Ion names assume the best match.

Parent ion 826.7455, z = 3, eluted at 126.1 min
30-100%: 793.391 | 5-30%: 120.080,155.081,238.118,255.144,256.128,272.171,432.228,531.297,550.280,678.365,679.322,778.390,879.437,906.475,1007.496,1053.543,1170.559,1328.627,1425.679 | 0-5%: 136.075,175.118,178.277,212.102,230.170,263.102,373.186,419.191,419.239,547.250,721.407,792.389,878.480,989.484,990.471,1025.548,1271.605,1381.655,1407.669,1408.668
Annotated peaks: {"120.080": "Imm-F", "136.075": "Imm-Y", "155.081": "int PG", "175.118": "y1", "230.170": "cleaved tag", "238.118": "int PGT-H2O", "255.144": "y2-NH3", "256.128": "int PGT", "263.102": "int FD", "272.171": "y2", "419.191": "int PGTY", "419.239": "y3", "432.228": "b2", "531.297": "b3", "547.250": "int PGTYQ", "550.280": "y4", "678.365": "b4", "679.322": "y5", "778.390": "y6", "793.391": "b5", "878.480": "a6", "879.437": "y7", "906.475": "b6", "989.484": "y8-H2O", "990.471": "y8-NH3", "1007.496": "y8", "1025.548": "a7", "1053.543": "b7", "1170.559": "y9", "1271.605": "y10", "1328.627": "y11", "1407.669": "y12-H2O", "1408.668": "y12-H2O iso1", "1425.679": "y12"}
Match: (tmt)-SDVFDIFPGTYQTVEMFPR 99%
Modifications: a TMT 6/10/11-plex tag on the N-terminus | Theoretical neutral mass: 2477.2140 Da | Mass error: +0.3 ppm | Cleavages seen: 17 of 18 | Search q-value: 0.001

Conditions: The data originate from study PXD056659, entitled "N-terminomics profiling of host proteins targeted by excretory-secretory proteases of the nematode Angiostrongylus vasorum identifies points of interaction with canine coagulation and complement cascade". Species in the dataset: Canis lupus familiaris and Angiostrongylus vasorum. ProteoMiner enrichment, reduction/alkylation, TMT10plex N-terminal labelling, pooling, trypsin digestion, HPG-ALD polymer negative selection (TAILS), C18 cleanup; nanoLC C18 Orbitrap Fusion Lumos DDA, HCD, positive mode. Experimental condition: material: plasma (citrate); health: healthy; tmt channels: Angiostrongylus vasorum ESP-treated and PBS control, 5 dogs each; extract: post-polymer N-terminal peptides (TAILS). enzyme=trypsin. How were the spectra acquired? On Orbitrap Fusion Lumos, using HCD.